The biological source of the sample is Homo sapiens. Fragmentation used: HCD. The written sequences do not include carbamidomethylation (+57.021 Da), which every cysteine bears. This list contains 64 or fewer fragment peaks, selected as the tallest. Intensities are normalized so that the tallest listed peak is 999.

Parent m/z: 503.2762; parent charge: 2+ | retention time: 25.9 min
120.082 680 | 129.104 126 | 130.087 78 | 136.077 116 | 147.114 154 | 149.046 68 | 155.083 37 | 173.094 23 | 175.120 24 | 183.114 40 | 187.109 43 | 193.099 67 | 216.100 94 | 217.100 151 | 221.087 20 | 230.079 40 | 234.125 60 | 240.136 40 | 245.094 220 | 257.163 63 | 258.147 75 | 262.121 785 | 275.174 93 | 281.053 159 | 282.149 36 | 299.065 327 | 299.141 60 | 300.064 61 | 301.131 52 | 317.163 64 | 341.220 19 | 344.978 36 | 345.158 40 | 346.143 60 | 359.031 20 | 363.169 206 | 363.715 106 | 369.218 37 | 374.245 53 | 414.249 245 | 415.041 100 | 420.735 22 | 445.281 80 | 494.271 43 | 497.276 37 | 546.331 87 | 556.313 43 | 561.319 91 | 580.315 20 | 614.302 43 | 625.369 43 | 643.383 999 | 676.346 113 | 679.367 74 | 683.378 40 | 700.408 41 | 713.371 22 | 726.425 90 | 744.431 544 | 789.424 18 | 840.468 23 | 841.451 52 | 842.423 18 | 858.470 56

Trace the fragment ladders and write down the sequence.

Taking the precursor at m/z 503.2762 with its charge of 2+, we get a neutral mass of 1004.538 Da.

The y ions, taken from the C-terminus, build up from water plus a proton (19.018):
y1 147.114: +128.096 = K
y2 275.174: +128.060 = Q
y3 374.245: +99.071 = V
y4 445.281: +71.036 = A
y5 546.331: +101.050 = T
y6 643.383: +97.052 = P
y7 744.431: +101.048 = T
y8 858.470: +114.039 = N
From the last y ion to the intact peptide (MH+): 147.08 = F

b-ion series, N-terminus onward, starting at 1.007 (a proton):
b2 262.121: +261.114 = a gap that may be F + N (this step gives no order)
b3 363.169: +101.048 = T

The peptide FNTPTAVQK is the match, with a theoretical mass of 1004.529 Da.

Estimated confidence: confident, 99%
Ions assigned:
- 147.114: y1 +K
- 275.174: y2 +Q
- 374.245: y3 +V
- 445.281: y4 +A
- 546.331: y5 +T
- 643.383: y6 +P
- 744.431: y7 +T
- 858.470: y8 +N
- 262.121: b2 +FN
- 363.169: b3 +T
- 129.104: y1-H2O
- 130.087: y1-NH3
- 257.163: y2-H2O
- 258.147: y2-NH3
- 625.369: y6-H2O
- 726.425: y7-H2O
- 363.715: y7-H2O(2+)
- 840.468: y8-H2O
- 841.451: y8-NH3
- 420.735: y8-H2O(2+)
- 245.094: b2-NH3
- 345.158: b3-H2O
- 346.143: b3-NH3
- 614.302: b6-H2O
- 713.371: b7-H2O
- 234.125: a2
- 494.271: prec-H2O(2+)
- 155.083: int(TA-H2O)
- 173.094: int(TA)
- 216.100: int(NT)
- 369.218: int(PTAV)
- 497.276: int(PTAVQ)
- 120.082: imm F